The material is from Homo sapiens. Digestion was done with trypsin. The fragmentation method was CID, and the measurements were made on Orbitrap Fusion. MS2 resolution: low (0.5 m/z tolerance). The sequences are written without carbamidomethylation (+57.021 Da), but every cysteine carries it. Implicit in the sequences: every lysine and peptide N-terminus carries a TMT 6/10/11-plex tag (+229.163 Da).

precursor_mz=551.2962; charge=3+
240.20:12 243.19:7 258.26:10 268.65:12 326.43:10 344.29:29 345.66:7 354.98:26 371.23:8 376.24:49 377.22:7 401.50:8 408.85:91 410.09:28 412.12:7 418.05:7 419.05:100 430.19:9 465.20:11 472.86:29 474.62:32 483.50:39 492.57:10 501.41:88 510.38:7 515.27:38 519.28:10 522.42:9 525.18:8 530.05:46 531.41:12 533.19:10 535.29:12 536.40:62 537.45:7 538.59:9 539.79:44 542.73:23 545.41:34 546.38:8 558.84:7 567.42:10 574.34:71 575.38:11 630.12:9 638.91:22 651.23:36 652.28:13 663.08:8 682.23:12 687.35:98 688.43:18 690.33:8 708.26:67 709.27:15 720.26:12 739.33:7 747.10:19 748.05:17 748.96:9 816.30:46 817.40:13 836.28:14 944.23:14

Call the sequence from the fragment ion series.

Precursor neutral mass is 1650.867 Da (m/z 551.2962, charge state 3+).

y series, C-terminal residue first, counted from water plus a proton (19.018):
y1 376.24: +357.22 = K(+229.16)
y2 536.40: +160.16 = C(+57.02)
y3 651.23: +114.83 = D
y4 708.26: +57.03 = G
y5 836.28: +128.02 = Q
Remaining mass between the last y ion and MH+: 815.59 = a stretch of undetermined residues

With a proton (1.007) as the starting point, the b ladder from the N-terminus reads:
b? 574.34: +573.33 = a stretch of undetermined residues
b? 687.35: +113.01 = L/I
b? 816.30: +128.95 = E

These singly charged ions give only part of the sequence: {573.33}LEQGDCK. L is written for L/I.

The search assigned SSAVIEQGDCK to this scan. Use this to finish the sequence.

573.33: [TMT6plex]-SSAV, 573.333 by calculation
Peptide mass: 1650.865 Da (calculated).

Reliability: very high, 99%
Fragment assignments: 268.65 = y2^2; 344.29 = b5^2; 376.24 = y1; 377.22 = y1 iso1; 408.85 = b6^2; 419.05 = y5^2; 472.86 = b7^2; 483.50 = y6^2; 501.41 = b8^2; 536.40 = y2; 537.45 = y2 iso1; 539.79 = y7^2; 545.41 = parent-18^3; 558.84 = b9^2; 574.34 = b4; 575.38 = b4 iso1; 638.91 = b10^2; 651.23 = y3; 652.28 = y3 iso1; 687.35 = b5; 688.43 = b5 iso1; 708.26 = y4; 709.27 = y4 iso1; 816.30 = b6; 817.40 = b6 iso1; 836.28 = y5